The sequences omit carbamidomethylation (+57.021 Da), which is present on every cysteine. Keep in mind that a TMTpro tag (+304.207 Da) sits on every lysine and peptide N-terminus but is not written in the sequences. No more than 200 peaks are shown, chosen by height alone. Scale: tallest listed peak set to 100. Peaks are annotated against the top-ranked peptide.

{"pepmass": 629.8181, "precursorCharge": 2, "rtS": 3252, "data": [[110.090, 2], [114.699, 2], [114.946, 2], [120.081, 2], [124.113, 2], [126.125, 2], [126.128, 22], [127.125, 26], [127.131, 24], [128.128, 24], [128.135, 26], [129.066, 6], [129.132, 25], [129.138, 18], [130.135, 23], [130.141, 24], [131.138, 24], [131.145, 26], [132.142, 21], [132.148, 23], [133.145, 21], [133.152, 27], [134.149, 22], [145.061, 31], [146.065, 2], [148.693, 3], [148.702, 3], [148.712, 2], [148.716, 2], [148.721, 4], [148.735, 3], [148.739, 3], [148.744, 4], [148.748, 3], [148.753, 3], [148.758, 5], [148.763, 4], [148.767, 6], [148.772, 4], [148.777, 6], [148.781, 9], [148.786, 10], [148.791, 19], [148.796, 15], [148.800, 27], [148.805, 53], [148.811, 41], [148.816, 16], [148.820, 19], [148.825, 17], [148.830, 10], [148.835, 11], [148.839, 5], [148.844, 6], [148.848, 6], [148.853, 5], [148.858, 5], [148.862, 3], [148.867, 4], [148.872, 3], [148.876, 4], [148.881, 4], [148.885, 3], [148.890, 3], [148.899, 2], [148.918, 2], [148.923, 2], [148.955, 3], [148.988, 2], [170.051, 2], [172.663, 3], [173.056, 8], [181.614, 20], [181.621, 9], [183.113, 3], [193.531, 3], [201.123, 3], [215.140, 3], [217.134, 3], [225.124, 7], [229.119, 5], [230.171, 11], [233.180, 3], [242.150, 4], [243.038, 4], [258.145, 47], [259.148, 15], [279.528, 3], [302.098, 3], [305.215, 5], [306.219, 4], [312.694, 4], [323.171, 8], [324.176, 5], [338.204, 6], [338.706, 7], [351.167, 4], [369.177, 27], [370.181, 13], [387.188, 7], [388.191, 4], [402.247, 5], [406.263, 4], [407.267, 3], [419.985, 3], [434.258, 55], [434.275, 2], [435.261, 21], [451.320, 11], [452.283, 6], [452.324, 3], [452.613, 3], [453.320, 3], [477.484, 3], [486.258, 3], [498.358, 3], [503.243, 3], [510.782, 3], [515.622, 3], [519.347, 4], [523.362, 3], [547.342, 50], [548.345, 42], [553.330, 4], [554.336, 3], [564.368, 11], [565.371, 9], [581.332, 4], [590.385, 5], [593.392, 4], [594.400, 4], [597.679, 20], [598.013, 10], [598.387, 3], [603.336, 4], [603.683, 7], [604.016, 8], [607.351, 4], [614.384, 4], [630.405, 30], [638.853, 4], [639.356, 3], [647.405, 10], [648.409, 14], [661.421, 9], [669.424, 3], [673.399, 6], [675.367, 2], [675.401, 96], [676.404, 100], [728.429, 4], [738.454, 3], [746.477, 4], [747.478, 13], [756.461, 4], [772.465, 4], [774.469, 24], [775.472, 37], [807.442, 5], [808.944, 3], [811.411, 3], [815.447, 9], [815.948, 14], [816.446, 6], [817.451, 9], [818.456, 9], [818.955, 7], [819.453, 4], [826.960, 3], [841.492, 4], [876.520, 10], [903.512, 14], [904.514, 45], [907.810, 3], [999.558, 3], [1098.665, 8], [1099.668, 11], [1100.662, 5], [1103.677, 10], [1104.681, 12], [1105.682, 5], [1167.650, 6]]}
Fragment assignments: 243.038 y2; 434.258 b1; 547.342 b2; 675.401 b3; 774.469 b4; 903.512 b5; 145.061 y2-H3PO4; 258.145 y3-H3PO4; 387.188 y4-H3PO4; 486.258 y5-H3PO4; 756.461 b4-H2O; 406.263 a1; 519.347 a2; 647.405 a3; 746.477 a4; 305.215 tag ion; 126.125 tag reporter; 126.128 tag reporter; 127.125 tag reporter; 127.131 tag reporter; 128.128 tag reporter; 128.135 tag reporter; 129.132 tag reporter; 129.138 tag reporter; 130.135 tag reporter; 130.141 tag reporter; 131.138 tag reporter; 131.145 tag reporter; 132.142 tag reporter; 132.148 tag reporter; 133.145 tag reporter; 133.152 tag reporter; 134.149 tag reporter; 146.065 y2-H3PO4 isotope; 259.148 y3-H3PO4 isotope; 435.261 b1 isotope
Sequences that fit:
1) ELQVELS[Phospho]G (confident, 99%)
Mods: phosphorylation on S7; Monoisotopic mass: 1257.6178 Da; Cleavages seen: 6 of 7; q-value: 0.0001; Measured neutral mass: 1257.622 Da

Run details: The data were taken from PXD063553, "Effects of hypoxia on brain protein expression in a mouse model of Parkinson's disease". The biological material was derived from Mus musculus. Conditions of this sample: strain: C57BL/6J; material: substantia nigra; extract: phosphopeptide enrichment (Fe-NTA); method: TMTpro multiplex, Orbitrap LC-MS/MS; mixed conditions: alpha-synuclein monomer or preformed fibril injection, normoxia (21% oxygen) or hypoxia (11% oxygen). Protease used: trypsin. The peptide ions were fragmented by HCD.